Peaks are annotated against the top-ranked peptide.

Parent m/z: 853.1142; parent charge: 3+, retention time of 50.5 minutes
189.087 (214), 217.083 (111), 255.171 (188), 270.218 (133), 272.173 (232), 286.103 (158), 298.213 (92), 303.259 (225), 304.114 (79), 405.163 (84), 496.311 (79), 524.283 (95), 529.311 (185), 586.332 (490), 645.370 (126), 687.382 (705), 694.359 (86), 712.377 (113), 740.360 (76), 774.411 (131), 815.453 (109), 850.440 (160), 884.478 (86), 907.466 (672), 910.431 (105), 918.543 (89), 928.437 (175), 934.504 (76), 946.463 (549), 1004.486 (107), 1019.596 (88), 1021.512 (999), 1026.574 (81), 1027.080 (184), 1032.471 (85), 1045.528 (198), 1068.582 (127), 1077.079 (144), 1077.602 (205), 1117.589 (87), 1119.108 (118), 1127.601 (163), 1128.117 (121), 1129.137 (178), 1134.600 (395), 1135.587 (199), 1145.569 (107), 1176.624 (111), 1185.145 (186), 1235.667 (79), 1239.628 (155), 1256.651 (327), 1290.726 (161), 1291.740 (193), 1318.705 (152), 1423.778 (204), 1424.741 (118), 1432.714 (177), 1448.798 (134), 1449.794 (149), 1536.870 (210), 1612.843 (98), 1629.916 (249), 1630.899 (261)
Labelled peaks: 529.311 -> y(5); 586.332 -> y(6) +G; 687.382 -> y(7) +T; 850.440 -> y(8) +Y; 907.466 -> y(9) +G; 1021.512 -> y(10) +N; 1134.600 -> y(11) +I; 1318.705 -> y(12) +K(+56.03); 1629.916 -> y(15) +PTI; 815.453 -> y(15)^2+; 934.504 -> y(17)^2+ +TH; 1026.574 -> y(18)^2+ +K(+56.03); 1077.079 -> y(19)^2+ +T; 1127.601 -> y(20)^2+ +T; 1185.145 -> y(21)^2+ +D; 1235.667 -> y(22)^2+ +T; 189.087 -> b(2) +ST; 304.114 -> b(3) +D; 405.163 -> b(4) +T; 928.437 -> b(8); 1239.628 -> b(11) +PTI; 712.377 -> b(12)^2+ +K(+56.03); 1004.486 -> y(10)-NH3; 1068.582 -> y(19)-NH3^2+; 1119.108 -> y(20)-NH3^2+; 1176.624 -> y(21)-NH3^2+; 286.103 -> b(3)-H2O; 910.431 -> b(8)-H2O; 217.083 -> TD internal; 270.218 -> IK(+56.03)-CO internal; 298.213 -> IK(+56.03) internal; 496.311 -> PTIK(+56.03) internal; 524.283 -> TK(+56.03)TH internal; 1027.080 -> y(18)^2+ 13C
Peptide: STDTTK(+56.03)THPTIK(+56.03)INGYTGPGTVR, probability 0.90
Modifications: propionylation on K6 and propionylation on K12 | Theoretical neutral mass: 2556.3184 Da | Error: +0.9 ppm | Cleavages seen: 15 of 22 | From protein: Transcription factor p65 (RELA, Q04206) | Position in protein: 51-73 | Protein's organism: Homo sapiens | Measured neutral mass: 2556.321 Da | Order not shown by the fragments: T7-H8, P9-I11, P19-R23

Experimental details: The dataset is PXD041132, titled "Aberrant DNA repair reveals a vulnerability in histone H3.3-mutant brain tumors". The sample originates from Homo sapiens. The digesting enzyme was trypsin. Fragment spectra were generated by HCD and measured on Q Exactive HF.